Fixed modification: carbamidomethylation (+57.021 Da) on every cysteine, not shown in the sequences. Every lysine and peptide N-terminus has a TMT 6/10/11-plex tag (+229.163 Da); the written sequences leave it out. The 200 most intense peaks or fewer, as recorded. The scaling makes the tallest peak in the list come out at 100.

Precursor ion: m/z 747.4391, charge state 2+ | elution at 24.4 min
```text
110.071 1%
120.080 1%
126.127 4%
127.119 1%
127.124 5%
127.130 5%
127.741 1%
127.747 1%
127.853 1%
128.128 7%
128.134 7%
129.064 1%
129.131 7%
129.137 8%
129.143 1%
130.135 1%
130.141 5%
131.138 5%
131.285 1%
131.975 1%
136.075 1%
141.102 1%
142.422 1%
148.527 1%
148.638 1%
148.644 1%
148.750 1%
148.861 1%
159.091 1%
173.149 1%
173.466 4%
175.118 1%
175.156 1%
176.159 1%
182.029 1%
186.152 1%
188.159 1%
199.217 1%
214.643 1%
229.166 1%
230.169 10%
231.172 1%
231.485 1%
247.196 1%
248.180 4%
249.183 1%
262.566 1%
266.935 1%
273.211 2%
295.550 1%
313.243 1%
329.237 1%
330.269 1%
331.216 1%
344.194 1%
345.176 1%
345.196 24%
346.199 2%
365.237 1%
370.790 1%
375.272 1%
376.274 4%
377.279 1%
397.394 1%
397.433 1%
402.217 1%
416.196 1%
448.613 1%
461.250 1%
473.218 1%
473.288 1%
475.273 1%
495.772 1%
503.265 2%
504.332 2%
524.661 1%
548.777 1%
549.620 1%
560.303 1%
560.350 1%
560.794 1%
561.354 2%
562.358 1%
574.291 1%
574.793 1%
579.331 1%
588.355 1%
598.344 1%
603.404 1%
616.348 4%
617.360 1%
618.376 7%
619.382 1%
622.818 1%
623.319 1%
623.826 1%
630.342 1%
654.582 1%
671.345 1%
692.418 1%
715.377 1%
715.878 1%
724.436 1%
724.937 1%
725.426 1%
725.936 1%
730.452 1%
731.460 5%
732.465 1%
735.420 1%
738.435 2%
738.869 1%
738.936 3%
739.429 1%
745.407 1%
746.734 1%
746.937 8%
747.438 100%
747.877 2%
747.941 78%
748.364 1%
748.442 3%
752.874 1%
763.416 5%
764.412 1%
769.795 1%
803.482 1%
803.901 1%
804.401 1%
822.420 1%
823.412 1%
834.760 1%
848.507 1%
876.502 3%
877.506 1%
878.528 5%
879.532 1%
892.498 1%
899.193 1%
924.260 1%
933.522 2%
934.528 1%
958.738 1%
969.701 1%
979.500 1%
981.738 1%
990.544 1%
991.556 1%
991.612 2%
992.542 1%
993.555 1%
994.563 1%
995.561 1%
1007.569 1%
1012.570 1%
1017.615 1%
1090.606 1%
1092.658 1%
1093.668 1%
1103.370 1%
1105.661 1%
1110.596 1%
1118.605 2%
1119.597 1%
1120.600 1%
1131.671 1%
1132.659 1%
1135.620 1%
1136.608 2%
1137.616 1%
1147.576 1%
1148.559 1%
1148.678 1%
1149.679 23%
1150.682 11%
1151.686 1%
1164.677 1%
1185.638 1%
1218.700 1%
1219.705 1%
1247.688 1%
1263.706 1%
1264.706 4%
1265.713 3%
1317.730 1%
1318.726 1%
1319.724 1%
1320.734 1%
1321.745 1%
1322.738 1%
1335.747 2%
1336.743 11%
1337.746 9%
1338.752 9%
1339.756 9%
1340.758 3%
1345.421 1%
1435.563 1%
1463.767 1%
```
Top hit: N[+0.9840]GTLFLGGQK
Probability correct: 0.99
Modifications: deamidation on N1 | Monoisotopic mass: 1492.8655 Da | Precursor error: -1.3 ppm | Intensity explained: 74% | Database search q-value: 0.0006 | Protein match: T-complex protein 1 subunit alpha (CTHT_0036130, G0S7A2) | Organism: Chaetomium thermophilum | Residues the ladder does not order: none
Annotation: y1 = 376.274; y2 = 504.332; y3 = 561.354; y4 = 618.376; y5 = 731.460; y6 = 878.528; y7 = 991.612; y8 = 1092.658; y9 = 1149.679; b1 = 345.196; b2 = 402.217; b3 = 503.265; b4 = 616.348; b5 = 763.416; b6 = 876.502; b7 = 933.522; b8 = 990.544; b9 = 1118.605; y9-H2O = 1131.671; y9-NH3 = 1132.659; b4-H2O = 598.344; b5-H2O = 745.407; a3 = 475.273; a4 = 588.355; a5 = 735.420; a6 = 848.507; a9 = 1090.606; parent-H2O++ = 738.435; parent++ = 747.438; imm(F) = 120.080; tag ion = 230.169; tag reporter = 126.127; tag reporter = 127.119; tag reporter = 127.124; tag reporter = 127.130; tag reporter = 128.128; tag reporter = 128.134; tag reporter = 129.131; tag reporter = 129.137; tag reporter = 129.143; tag reporter = 130.135; tag reporter = 130.141; tag reporter = 131.138; tag ion M+1 = 231.172; b1 M+1 = 346.199; y1 M+1 = 377.279; y3 M+1 = 562.358; y4 M+1 = 619.382; y5 M+1 = 732.465; parent-H2O++ M+1 = 738.936; parent++ M+1 = 747.941; parent++ M+2 = 748.442; b6 M+1 = 877.506; y6 M+1 = 879.532; b7 M+1 = 934.528; b8 M+1 = 991.556; y8 M+1 = 1093.668; y9 M+1 = 1150.682; y9 M+2 = 1151.686

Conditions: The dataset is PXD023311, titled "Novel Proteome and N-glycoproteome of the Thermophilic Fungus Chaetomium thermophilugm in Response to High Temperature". Material from Thermochaetoides thermophila was analysed. Recorded for this sample: strain: CGMCC 3.17990; material: mycelium; medium: CCM medium; time: 3 days growth; temperature: 30, 50 and 55 °C mixed in one TMT set; fraction: 12. The protease here was trypsin. MS/MS on Q Exactive Plus, fragmentation by HCD.